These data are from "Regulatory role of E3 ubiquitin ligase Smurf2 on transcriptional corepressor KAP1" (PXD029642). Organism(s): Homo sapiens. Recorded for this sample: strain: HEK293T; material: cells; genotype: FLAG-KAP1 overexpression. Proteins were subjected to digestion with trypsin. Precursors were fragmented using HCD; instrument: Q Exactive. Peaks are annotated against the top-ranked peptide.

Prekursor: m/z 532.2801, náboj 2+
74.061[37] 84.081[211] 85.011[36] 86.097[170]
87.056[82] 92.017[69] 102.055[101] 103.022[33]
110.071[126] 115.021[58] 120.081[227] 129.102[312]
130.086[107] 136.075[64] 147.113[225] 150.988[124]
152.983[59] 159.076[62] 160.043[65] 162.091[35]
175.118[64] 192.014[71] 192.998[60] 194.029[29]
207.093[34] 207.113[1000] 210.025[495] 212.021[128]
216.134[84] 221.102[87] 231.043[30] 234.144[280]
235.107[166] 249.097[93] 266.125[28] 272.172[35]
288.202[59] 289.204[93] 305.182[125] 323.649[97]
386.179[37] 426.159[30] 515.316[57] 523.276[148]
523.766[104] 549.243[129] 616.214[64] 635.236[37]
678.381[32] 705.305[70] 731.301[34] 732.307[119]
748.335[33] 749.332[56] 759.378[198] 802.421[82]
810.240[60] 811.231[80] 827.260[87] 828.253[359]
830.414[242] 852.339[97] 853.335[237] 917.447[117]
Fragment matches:
immonium K-NH3 84.081
immonium L/I 86.097
a1 87.056
y1-H2O 129.102
y1-NH3 130.086
immonium Y 136.075
y1 147.113
y2-H2O 216.134
y2 234.144
y3 305.182
b5^2+ 323.649
b3 386.179
y5 515.316
p-H2O^2+ 523.276
p-NH3^2+ 523.766
b4 549.243
y6 678.381
b6 759.378
a7 802.421
b7 830.414
b8 917.447
Possible peptides:
  NRDYPLASK (confident, 99%)
Mods: none; Precursor error: -0.2 ppm; Matched intensity: 37%; Cleavages seen: 6 of 8; Precursor neutral mass: 1062.546 Da